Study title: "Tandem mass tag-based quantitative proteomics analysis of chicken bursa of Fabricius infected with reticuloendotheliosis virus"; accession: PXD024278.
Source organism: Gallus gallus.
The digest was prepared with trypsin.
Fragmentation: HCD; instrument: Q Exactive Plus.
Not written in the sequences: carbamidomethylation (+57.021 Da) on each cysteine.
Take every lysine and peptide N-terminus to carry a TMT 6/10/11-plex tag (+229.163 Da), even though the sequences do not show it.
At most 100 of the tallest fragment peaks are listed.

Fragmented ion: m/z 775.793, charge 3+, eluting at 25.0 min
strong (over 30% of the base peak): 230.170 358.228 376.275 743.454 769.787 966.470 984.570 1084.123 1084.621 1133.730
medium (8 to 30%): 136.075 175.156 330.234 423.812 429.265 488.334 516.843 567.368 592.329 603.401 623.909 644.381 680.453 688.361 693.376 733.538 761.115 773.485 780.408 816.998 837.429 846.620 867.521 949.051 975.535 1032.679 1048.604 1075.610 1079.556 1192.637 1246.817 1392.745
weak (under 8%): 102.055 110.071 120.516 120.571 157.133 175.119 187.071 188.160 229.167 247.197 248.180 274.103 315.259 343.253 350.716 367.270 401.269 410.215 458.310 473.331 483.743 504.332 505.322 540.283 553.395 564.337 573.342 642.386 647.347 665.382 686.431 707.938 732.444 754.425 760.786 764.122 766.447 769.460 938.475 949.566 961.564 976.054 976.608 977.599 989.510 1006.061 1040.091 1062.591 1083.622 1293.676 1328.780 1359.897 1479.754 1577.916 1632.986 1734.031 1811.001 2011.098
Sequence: QAYTSGELLTGELKK (secure)
Modified residues: only the fixed ones; Matched intensity: 60%; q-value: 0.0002
Fragment matches: imm. E at 102.055; imm. Y at 136.075; GE internal at 187.071; tag ion at 230.170; SGE internal at 274.103; a_1 at 330.234; b_1 at 358.228; y_2²⁺ at 367.270; y_1 at 376.275; a_2 at 401.269; y_3²⁺ at 423.812; b_2 at 429.265; y_4²⁺ at 488.334; y_5²⁺ at 516.843; a_3 at 564.337; y_6²⁺ at 567.368; b_3 at 592.329; y_7²⁺ at 623.909; a_4 at 665.382; y_8²⁺ at 680.453; b_4 at 693.376; y_2 at 733.538; prec-H2O³⁺ at 769.787; y_10²⁺ at 773.485; b_5 at 780.408; y_11²⁺ at 816.998; b_6 at 837.429; y_3 at 846.620; y_12²⁺ at 867.521; a_7 at 938.475; y_13²⁺ at 949.051; b_7 at 966.470; y_14-NH3²⁺ at 976.054; y_14²⁺ at 984.570; y_5 at 1032.679; b_8 at 1079.556; y_6 at 1133.730; b_9 at 1192.637; y_7 at 1246.817; b_10 at 1293.676; y_8 at 1359.897; b_12 at 1479.754; y_11 at 1632.986; y_12 at 1734.031